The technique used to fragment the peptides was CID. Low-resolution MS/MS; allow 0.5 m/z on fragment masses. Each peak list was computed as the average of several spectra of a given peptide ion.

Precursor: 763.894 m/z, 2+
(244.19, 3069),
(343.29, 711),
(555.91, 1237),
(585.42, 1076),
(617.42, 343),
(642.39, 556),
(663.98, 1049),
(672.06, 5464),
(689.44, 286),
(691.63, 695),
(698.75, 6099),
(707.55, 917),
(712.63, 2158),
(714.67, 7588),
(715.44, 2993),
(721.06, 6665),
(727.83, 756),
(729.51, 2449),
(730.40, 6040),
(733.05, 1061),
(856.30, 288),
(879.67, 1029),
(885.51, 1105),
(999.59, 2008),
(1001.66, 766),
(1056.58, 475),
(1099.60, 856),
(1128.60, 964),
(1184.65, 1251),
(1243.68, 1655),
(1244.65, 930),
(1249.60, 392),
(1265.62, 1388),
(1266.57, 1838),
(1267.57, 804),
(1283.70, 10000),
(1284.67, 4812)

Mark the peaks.
244.19 is y2, 343.29 is y3, 555.91 is y10-H2O^2, 585.42 is y5, 642.39 is b6, 672.06 is y12^2, 714.67 is y6, 885.51 is y8, 999.59 is y9, 1056.58 is b10, 1128.60 is y10, 1184.65 is b11, 1243.68 is y11, 1244.65 is y11 13C, 1265.62 is b12-H2O, 1266.57 is b12-NH3, 1267.57 is b12-NH3 13C, 1283.70 is b12, 1284.67 is b12 13C

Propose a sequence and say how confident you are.
ALVDENNGENKVPK (firm)

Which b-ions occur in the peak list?
b6, b10, b11 and b12.

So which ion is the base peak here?
It is b12 at m/z 1283.70: the first 12 residues (ALVDENNGENKV), charge 1+.

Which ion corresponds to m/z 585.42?
The annotation at m/z 585.42 is y5, which stands for the last 5 residues (NKVPK), charge 1+.